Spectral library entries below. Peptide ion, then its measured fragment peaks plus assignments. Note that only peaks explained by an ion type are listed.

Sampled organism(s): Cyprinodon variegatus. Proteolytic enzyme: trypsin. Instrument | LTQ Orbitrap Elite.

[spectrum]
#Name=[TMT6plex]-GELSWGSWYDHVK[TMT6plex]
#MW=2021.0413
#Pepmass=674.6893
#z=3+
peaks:
110.0712 [43] (immonium H)
136.0756 [21] (immonium Y)
159.0916 [100] (immonium W)
230.1703 [88] (whole tag)
287.1917 [8] (b(1))
352.1629 [4] (DHV internal)
359.2488 [4] (y(1)-NH3)
376.2757 [72] (y(1))
388.2394 [8] (a(2))
416.1552 [8] (YDH internal)
416.2345 [27] (b(2))
475.3442 [56] (y(2))
501.3211 [4] (a(3))
529.3179 [32] (b(3))
588.3568 [8] (a(4))
598.3366 [6] (b(4)-H2O)
612.4026 [42] (y(3))
616.3502 [47] (b(4))
727.4313 [18] (y(4))
774.4333 [14] (a(5))
802.4261 [10] (b(5))
859.4504 [34] (b(6))
890.4896 [12] (y(5))
918.4885 [24] (a(7))
946.4850 [28] (b(7))
1410.6460 [4] (b(10))
Probability correct: 0.99

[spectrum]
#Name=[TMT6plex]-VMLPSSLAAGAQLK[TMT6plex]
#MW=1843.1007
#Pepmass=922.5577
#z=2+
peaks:
230.1702 [80] (whole tag)
272.1250 [6] (PSS internal)
301.2433 [39] (a(1))
329.2388 [67] (b(1))
376.2762 [23] (y(1))
432.2849 [12] (a(2))
460.2792 [100] (b(2))
489.3593 [19] (y(2))
545.3691 [15] (a(3))
573.3627 [29] (b(3))
745.4763 [19] (y(5))
757.4494 [10] (b(5))
816.5101 [8] (y(6))
844.4795 [11] (b(6))
Probability correct: 0.99

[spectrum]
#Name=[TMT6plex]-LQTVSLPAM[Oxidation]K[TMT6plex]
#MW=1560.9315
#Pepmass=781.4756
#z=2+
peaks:
230.1702 [100] (whole tag)
315.2587 [20] (a(1))
343.2541 [39] (b(1))
376.2740 [19] (y(1))
443.3178 [9] (a(2))
459.3141 [11] (y(2)-CH4SO)
471.3135 [26] (b(2))
530.3503 [7] (y(3)-CH4SO)
544.3657 [9] (a(3))
572.3611 [27] (b(3))
627.4019 [69] (y(4)-CH4SO)
643.4314 [8] (a(4))
671.4281 [21] (b(4))
691.4000 [10] (y(4))
730.4639 [9] (a(5))
740.4490 [12] (b(5)-H2O)
758.4584 [59] (b(5))
827.5157 [13] (y(6)-CH4SO)
843.5491 [12] (a(6))
853.5299 [13] (b(6)-H2O)
871.5372 [22] (b(6))
926.5796 [6] (y(7)-CH4SO)
1039.6304 [10] (b(8))
Probability correct: 0.99